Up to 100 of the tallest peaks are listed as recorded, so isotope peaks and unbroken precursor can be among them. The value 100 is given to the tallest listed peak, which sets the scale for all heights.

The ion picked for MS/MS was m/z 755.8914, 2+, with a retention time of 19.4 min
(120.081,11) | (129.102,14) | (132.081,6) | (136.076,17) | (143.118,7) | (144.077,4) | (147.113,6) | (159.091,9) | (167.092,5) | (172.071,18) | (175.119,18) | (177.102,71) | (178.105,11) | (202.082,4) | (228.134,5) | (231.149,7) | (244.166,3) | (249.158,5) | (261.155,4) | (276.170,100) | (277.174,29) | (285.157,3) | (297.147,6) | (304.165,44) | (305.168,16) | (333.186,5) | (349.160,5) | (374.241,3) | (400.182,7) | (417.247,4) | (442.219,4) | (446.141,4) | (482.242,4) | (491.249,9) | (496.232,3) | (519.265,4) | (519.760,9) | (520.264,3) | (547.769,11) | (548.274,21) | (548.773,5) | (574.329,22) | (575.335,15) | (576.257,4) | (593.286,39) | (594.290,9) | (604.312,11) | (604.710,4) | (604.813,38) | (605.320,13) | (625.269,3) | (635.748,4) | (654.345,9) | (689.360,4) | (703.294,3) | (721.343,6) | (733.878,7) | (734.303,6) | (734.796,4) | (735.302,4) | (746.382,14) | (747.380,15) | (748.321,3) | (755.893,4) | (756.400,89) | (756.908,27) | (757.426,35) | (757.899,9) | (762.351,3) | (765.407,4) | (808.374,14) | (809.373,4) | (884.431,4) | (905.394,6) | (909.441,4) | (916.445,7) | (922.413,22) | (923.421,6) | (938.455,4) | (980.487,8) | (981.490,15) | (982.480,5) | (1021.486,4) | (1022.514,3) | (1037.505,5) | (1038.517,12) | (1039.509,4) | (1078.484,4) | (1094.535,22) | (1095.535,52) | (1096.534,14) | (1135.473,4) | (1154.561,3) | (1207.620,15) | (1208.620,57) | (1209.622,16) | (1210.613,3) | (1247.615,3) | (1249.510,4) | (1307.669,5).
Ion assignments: immonium F = 120.081, y1 = 175.119, a1 = 177.102, a1 13C = 178.105, int. IGG = 228.134, a2 = 276.170, a2 13C = 277.174, b2 = 304.165, b2 13C = 305.168, y3 = 333.186, int. GGPH = 349.160, b3 = 417.247, y9 2+ = 442.219, y10-NH3 2+ = 482.242, y11 2+ = 519.265, y12 2+ = 547.769, y6 = 574.329, y6 13C = 575.335, y13 2+ = 604.312, y7 = 689.360, y8 = 746.382, precursor-NH3 2+ = 747.380, precursor 2+ = 755.893, b7 = 765.407, y10 = 980.487, y11 = 1037.505, y12 = 1094.535, y13 = 1207.620
Top hit: (+57.02)-FVIGGPHGDAGLTGR
Estimated confidence: moderate
Observed mass: 1509.768 Da

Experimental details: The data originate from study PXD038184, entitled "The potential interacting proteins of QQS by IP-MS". The sample analysed here came from Arabidopsis thaliana. Enzyme: trypsin. Spectra from LTQ, fragmentation method HCD.